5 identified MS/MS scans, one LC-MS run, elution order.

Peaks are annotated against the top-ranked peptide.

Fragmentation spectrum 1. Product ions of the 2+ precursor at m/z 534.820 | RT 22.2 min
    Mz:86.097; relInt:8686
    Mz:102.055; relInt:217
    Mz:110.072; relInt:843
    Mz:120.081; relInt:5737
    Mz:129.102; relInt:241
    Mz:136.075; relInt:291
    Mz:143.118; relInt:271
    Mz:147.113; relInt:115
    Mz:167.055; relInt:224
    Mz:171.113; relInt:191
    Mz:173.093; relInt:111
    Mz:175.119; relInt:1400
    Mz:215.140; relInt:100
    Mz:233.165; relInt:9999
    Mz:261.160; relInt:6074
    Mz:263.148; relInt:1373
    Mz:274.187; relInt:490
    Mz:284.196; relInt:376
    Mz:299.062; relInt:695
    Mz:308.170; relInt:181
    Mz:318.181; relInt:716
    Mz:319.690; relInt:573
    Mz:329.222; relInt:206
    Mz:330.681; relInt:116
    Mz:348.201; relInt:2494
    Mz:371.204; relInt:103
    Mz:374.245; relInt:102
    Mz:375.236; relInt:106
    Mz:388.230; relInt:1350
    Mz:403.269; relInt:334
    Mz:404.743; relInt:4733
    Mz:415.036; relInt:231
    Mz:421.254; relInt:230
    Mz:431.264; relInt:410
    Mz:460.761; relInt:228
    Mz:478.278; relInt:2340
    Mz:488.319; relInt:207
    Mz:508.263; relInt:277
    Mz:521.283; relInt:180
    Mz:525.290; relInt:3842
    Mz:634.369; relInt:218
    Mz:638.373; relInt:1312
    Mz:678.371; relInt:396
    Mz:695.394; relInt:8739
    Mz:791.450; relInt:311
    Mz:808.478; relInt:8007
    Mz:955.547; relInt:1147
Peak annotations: y1+ at 175.119; y2+ at 274.187; y3+ at 388.230; y4+ at 525.290; y4++ at 263.148; y5+ at 638.373; y5++ at 319.690; y6+ at 695.394; y6++ at 348.201; y7+ at 808.478; y7++ at 404.743; y8+ at 955.547; y8++ at 478.278; b2+ at 261.160; b3+ at 374.245; b4+ at 431.264; y3-NH3+ at 371.204; y4-NH3+ at 508.263; y6-NH3+ at 678.371; y7-NH3+ at 791.450; a2+ at 233.165; a4+ at 403.269; int(LG-CO) at 143.118; int(LG) at 171.113; int(LGL) at 284.196; int(GLH) at 308.170; int(FLG) at 318.181; int(LGLH) at 421.254; imm. L/I at 86.097; imm. H at 110.072; imm. F at 120.081
Candidate sequences: {"LFLGLHNVR": "very strong, 99%"}
Explained intensity: 95%
Protein match: Aspartate--tRNA ligase, cytoplasmic (DARS1, P14868)

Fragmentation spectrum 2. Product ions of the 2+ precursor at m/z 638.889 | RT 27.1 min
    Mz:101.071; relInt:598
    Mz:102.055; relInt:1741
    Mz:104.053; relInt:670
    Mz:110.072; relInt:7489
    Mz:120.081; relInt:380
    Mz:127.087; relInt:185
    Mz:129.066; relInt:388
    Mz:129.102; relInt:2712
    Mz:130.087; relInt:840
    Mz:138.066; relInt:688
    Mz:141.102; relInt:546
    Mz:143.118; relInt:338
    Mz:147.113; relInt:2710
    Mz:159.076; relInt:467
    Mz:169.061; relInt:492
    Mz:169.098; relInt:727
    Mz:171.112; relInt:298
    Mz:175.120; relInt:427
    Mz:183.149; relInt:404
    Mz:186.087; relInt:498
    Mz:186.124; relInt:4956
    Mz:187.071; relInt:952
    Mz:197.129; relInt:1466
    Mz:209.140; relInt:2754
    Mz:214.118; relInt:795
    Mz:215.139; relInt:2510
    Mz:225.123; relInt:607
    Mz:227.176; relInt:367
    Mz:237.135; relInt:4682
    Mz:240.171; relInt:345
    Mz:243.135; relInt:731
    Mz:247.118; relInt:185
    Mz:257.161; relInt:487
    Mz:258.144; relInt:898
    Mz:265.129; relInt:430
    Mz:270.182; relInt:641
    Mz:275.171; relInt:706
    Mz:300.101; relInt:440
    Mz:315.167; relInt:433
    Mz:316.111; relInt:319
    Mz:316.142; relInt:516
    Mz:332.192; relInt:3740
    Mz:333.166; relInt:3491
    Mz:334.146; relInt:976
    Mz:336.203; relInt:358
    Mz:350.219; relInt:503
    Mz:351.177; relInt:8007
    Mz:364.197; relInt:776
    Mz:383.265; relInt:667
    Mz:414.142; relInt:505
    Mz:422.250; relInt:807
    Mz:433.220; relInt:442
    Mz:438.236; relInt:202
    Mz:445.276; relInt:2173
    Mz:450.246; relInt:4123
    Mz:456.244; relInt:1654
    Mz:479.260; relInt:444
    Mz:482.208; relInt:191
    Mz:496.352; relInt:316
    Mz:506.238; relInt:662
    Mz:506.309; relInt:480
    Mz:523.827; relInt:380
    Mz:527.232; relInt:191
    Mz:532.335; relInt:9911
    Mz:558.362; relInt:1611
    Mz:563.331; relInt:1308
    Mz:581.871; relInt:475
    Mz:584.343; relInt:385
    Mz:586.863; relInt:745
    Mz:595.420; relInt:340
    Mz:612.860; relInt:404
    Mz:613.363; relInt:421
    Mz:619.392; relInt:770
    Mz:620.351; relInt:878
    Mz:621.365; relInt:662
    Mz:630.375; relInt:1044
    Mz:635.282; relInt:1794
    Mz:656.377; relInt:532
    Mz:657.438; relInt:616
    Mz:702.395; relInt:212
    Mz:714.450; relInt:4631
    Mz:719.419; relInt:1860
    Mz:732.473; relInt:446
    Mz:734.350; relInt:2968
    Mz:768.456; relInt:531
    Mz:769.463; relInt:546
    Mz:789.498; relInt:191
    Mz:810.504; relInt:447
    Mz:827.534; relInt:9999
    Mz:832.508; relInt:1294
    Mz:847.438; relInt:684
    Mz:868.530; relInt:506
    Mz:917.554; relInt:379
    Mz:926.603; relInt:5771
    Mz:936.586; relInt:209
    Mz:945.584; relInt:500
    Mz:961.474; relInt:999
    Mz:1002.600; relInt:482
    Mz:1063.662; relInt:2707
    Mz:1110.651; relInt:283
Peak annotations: y1+ at 147.113; y2+ at 275.171; y3+ at 332.192; y4+ at 445.276; y5+ at 558.362; y7+ at 714.450; y8+ at 827.534; y9+ at 926.603; y10+ at 1063.662; y10++ at 532.335; y11++ at 581.871; b2+ at 214.118; b3+ at 351.177; b4+ at 450.246; b5+ at 563.331; b6+ at 620.351; b7+ at 719.419; b8+ at 832.508; b9+ at 945.584; b10+ at 1002.600; y1-H2O+ at 129.102; y1-NH3+ at 130.087; y2-H2O+ at 257.161; y2-NH3+ at 258.144; y3-NH3+ at 315.167; y8-NH3+ at 810.504; y10-NH3++ at 523.827; b3-H2O+ at 333.166; b4-NH3+ at 433.220; b7-NH3+ at 702.395; a2+ at 186.124; a4+ at 422.250; parent-NH3++ at 630.375; int(LG-CO) at 143.118; int(LG) at 171.112; int(GQ) at 186.087; int(VH-CO) at 209.140; int(LL) at 227.176; int(VH) at 237.135; int(VLG) at 270.182; int(VHV) at 336.203; int(HVL) at 350.219; int(LGVL) at 383.265; imm. Q at 101.071; imm. H at 110.072
Candidate sequences: {"NVHVLGVLLGQK": "very strong, 99%"}
Explained intensity: 73%
Protein match: Superkiller complex protein 3 (SKIC3, Q6PGP7)

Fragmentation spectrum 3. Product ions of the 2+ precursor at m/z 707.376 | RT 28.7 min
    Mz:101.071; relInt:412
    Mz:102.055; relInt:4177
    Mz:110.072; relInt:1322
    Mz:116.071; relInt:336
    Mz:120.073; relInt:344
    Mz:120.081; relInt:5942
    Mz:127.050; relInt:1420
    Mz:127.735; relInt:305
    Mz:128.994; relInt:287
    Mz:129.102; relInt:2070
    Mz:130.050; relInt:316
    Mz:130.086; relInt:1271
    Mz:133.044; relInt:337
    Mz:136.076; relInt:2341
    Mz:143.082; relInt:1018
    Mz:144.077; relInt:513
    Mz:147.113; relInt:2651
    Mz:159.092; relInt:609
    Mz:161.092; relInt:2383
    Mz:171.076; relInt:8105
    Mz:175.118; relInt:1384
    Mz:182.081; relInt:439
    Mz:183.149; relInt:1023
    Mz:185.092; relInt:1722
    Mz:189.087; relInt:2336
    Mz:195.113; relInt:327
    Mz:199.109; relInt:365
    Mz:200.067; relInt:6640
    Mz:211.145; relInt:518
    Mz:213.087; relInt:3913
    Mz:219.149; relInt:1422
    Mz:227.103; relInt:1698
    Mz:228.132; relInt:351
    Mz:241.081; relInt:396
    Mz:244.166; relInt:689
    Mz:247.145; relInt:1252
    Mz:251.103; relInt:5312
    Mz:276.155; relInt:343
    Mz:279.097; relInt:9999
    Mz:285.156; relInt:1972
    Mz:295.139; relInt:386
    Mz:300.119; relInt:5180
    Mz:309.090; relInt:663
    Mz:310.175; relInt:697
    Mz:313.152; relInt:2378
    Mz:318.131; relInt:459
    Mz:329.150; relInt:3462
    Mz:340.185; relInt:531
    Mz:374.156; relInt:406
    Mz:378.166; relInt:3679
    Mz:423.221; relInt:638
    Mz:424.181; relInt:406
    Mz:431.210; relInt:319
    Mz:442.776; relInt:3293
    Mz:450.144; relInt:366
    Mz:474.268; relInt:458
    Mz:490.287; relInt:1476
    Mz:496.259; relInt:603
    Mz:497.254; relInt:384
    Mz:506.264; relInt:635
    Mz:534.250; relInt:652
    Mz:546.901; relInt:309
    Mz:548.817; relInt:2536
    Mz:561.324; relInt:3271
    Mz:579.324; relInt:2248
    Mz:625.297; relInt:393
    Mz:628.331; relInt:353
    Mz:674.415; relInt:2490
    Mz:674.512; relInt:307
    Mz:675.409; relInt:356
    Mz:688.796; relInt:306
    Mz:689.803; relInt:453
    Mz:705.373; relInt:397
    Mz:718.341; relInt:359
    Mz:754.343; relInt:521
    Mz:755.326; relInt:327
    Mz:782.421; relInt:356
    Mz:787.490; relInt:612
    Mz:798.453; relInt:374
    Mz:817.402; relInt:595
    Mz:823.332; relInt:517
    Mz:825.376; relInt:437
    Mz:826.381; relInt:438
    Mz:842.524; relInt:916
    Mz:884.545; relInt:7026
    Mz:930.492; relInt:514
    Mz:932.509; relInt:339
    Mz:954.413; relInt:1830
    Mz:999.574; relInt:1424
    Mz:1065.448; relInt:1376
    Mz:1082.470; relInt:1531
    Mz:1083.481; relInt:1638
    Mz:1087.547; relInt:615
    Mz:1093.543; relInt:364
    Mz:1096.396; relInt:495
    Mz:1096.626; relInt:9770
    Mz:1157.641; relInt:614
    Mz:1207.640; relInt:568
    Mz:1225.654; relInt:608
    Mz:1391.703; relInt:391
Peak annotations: y1+ at 147.113; y2+ at 276.155; y4+ at 490.287; y5+ at 561.324; y6+ at 674.415; y7+ at 787.490; y8+ at 884.545; y8++ at 442.776; y9+ at 999.574; y10+ at 1096.626; y10++ at 548.817; b2+ at 189.087; b3+ at 318.131; y1-H2O+ at 129.102; y1-NH3+ at 130.086; b2-H2O+ at 171.076; b3-H2O+ at 300.119; a2+ at 161.092; int(PDPL) at 423.221; imm. E at 102.055
Candidate sequences: {"STEPDPLLATLEK": "very strong, 99%"}
Explained intensity: 40%
Protein match: Serine/threonine-protein phosphatase 6 regulatory subunit 3 (PPP6R3, Q5H9R7)

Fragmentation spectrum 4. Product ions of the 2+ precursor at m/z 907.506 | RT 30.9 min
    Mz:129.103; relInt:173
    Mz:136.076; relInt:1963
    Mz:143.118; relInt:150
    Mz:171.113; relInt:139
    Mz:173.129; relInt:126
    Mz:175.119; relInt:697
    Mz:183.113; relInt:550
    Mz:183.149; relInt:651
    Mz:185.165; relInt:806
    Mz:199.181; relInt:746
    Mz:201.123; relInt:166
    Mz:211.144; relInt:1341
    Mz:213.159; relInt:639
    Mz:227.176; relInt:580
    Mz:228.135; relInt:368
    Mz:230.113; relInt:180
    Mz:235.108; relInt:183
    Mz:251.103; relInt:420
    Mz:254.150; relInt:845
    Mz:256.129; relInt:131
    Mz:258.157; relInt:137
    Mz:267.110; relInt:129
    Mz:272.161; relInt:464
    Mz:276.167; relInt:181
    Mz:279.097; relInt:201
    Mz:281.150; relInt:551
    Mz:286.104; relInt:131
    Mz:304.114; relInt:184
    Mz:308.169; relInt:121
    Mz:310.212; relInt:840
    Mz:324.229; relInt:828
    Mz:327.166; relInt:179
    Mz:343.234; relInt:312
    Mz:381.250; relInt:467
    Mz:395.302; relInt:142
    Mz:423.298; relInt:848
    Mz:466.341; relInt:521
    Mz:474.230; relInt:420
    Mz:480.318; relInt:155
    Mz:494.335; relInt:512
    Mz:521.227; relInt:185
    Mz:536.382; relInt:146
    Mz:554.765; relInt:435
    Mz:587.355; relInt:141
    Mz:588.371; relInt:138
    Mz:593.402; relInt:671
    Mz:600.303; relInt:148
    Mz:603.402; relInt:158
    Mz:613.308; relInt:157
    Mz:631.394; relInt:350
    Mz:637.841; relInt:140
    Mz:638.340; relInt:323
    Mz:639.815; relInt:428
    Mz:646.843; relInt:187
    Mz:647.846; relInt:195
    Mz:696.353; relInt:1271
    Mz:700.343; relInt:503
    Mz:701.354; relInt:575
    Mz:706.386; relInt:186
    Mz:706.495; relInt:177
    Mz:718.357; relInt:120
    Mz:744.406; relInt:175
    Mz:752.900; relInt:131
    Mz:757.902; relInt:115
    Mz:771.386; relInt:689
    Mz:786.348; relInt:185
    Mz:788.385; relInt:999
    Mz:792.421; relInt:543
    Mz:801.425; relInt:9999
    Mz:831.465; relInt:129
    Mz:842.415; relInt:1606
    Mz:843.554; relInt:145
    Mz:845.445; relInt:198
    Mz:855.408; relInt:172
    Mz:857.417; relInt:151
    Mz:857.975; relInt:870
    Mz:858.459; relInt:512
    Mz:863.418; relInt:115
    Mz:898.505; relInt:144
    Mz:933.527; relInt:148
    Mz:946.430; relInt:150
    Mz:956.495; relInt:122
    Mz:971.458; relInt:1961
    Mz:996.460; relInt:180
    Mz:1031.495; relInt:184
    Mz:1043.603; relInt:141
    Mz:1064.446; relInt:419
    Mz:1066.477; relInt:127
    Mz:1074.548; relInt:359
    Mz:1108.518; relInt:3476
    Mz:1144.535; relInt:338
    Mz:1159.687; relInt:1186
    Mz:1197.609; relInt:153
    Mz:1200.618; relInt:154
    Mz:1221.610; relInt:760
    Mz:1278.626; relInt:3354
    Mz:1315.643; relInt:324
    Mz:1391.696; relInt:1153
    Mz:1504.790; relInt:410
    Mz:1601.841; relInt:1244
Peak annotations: y1+ at 175.119; y4+ at 613.308; y5+ at 700.343; y6+ at 771.386; y7+ at 842.415; y8+ at 971.458; y9+ at 1108.518; y9++ at 554.765; y10+ at 1221.610; y11+ at 1278.626; y11++ at 639.815; y12+ at 1391.696; y12++ at 696.353; y13+ at 1504.790; y13++ at 752.900; y14+ at 1601.841; y14++ at 801.425; y15++ at 857.975; b2+ at 213.159; b3+ at 310.212; b4+ at 423.298; b5+ at 536.382; b6+ at 593.402; b7+ at 706.495; b8+ at 843.554; y14-H2O++ at 792.421; a2+ at 185.165; a4+ at 395.302; parent-H2O++ at 898.505; int(LG-CO) at 143.118; int(LG) at 171.113; int(LP-CO) at 183.149; int(LL-CO) at 199.181; int(LP) at 211.144; int(LL) at 227.176; int(AAS) at 230.113; int(SF) at 235.108; int(HE) at 267.110; int(LPL) at 324.229; int(PLLG) at 381.250; int(PLLGL) at 494.335; int(PLLGLH) at 631.394; imm. Y at 136.076
Candidate sequences: {"VLPLLGLHEAASFYQR": "strong, 90%"}
Explained intensity: 73%
Protein match: Transmembrane protein 33 (TMEM33, P57088)

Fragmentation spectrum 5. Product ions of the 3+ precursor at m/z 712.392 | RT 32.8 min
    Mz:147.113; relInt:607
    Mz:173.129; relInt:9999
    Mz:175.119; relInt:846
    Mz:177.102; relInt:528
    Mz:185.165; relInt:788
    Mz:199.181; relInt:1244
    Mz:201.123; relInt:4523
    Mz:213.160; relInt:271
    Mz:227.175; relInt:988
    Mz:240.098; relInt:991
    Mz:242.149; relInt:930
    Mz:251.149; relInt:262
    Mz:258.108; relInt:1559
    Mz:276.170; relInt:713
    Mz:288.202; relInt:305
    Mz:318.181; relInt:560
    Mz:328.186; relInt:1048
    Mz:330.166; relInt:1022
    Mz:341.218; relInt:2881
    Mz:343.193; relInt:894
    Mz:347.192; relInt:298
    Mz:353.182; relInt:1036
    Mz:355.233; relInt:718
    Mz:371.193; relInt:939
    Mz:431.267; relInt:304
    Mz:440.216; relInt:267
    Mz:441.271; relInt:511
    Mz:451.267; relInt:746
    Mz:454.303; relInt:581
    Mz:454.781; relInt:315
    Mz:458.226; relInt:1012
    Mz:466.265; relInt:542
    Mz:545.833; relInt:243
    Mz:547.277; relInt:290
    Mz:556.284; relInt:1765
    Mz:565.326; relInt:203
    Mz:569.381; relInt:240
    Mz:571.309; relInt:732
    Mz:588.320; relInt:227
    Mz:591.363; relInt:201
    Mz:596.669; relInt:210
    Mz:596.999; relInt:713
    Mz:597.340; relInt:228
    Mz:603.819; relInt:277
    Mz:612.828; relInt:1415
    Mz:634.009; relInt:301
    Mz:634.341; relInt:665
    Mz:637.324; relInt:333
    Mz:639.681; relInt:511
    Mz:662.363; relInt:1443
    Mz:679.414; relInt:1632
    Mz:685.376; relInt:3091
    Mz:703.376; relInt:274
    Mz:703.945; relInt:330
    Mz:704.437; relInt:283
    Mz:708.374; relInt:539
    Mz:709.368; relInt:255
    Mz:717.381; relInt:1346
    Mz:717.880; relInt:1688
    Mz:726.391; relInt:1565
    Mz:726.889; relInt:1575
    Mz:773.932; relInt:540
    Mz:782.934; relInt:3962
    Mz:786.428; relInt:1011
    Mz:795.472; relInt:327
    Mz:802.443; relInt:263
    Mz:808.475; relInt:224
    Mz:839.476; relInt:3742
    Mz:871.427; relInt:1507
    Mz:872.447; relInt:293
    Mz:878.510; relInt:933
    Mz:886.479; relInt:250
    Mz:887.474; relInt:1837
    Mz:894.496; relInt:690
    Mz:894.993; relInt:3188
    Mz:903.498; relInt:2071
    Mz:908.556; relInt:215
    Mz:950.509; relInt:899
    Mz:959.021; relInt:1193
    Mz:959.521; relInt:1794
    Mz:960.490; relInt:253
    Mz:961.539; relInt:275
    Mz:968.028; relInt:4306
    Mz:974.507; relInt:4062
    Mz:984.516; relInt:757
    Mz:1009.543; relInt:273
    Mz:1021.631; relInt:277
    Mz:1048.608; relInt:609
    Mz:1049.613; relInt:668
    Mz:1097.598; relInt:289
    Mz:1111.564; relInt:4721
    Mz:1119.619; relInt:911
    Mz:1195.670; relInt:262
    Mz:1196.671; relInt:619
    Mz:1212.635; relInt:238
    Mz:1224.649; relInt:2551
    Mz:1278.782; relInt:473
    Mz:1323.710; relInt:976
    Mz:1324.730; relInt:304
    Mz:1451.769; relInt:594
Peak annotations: y1+ at 175.119; y2+ at 288.202; y3+ at 451.267; y4+ at 588.320; y5+ at 685.376; y5++ at 343.193; y6+ at 786.428; y7+ at 887.474; y8+ at 974.507; y9+ at 1111.564; y9++ at 556.284; y10+ at 1224.649; y10++ at 612.828; y11+ at 1323.710; y11++ at 662.363; y12+ at 1451.769; y12++ at 726.391; y13++ at 782.934; y14++ at 839.476; y15++ at 903.498; y16++ at 968.028; b2+ at 201.123; b3+ at 330.166; b4+ at 458.226; b5+ at 571.309; y9-H2O++ at 547.277; y10-H2O++ at 603.819; y12-NH3++ at 717.880; y13-H2O++ at 773.932; y15-NH3++ at 894.993; y16-H2O++ at 959.021; y16-NH3++ at 959.521; b4-H2O+ at 440.216; b8-NH3+ at 894.496; b13-NH3++ at 717.381; a2+ at 173.129; int(VL-CO) at 185.165; int(LL-CO) at 199.181; int(VL) at 213.160; int(LL) at 227.175; int(EQ-H2O) at 240.098; int(QL) at 242.149; int(LH) at 251.149; int(EQ) at 258.108; int(LQV) at 341.218; int(LEQ-H2O) at 353.182; int(QLL) at 355.233; int(LEQ) at 371.193; int(LLQV) at 454.303; y12++ 13C at 726.889
Candidate sequences: {"SLEQLLQVLHSTTPHYIR": "very strong, 99%"}
Explained intensity: 78%
Protein match: Unconventional myosin-XIX (MYO19, Q96H55)

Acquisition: Species: Homo sapiens. The sample: run type: fraction series; strain: Hep3B; material: cells; health: hepatocellular carcinoma; method: Q Exactive, data-dependent LC-MS/MS; fraction: fraction 21. Ions fragmented via HCD.